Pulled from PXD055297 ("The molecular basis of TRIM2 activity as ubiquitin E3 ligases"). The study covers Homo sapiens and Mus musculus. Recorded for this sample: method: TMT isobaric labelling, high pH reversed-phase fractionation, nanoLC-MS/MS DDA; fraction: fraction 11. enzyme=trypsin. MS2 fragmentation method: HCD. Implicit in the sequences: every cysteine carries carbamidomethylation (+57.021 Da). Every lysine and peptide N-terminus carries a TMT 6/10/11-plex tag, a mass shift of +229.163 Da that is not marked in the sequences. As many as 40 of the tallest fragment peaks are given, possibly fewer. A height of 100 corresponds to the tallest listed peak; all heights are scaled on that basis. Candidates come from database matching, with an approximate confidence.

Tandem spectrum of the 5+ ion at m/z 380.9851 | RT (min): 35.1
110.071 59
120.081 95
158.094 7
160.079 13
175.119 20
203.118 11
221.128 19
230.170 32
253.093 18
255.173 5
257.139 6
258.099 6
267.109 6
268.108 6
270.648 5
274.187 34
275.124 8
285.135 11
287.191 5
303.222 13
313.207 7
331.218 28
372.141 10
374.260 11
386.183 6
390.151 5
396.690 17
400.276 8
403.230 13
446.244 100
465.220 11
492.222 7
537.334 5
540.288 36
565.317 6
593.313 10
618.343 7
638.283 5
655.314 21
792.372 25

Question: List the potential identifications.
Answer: TDFMTFHHDHEVR
Certainty: 0.99

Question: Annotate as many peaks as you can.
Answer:
b2: 446.244
immonium F: 120.081
immonium H: 110.071
y4: 540.288
y2: 274.187
tag ion: 230.170
b1: 331.218
y6: 792.372
y5: 655.314
y1: 175.119
internal HD: 253.093
y6^2: 396.690
a1: 303.222
y3: 403.230
internal FH: 285.135
y7^2: 465.220
b3: 593.313
internal HH: 275.124
y1-NH3: 158.094
internal TFH: 386.183
internal HE: 267.109
a3: 565.317
internal FH-CO: 257.139
internal HHD: 390.151
y4^2: 270.648
y5-NH3: 638.283

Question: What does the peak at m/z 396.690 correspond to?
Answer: The signal at m/z 396.690 is annotated y6^2: the last 6 residues (HDHEVR), charge 2+.

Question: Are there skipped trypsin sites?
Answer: No site was missed.

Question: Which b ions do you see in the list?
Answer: b1, b2 and b3.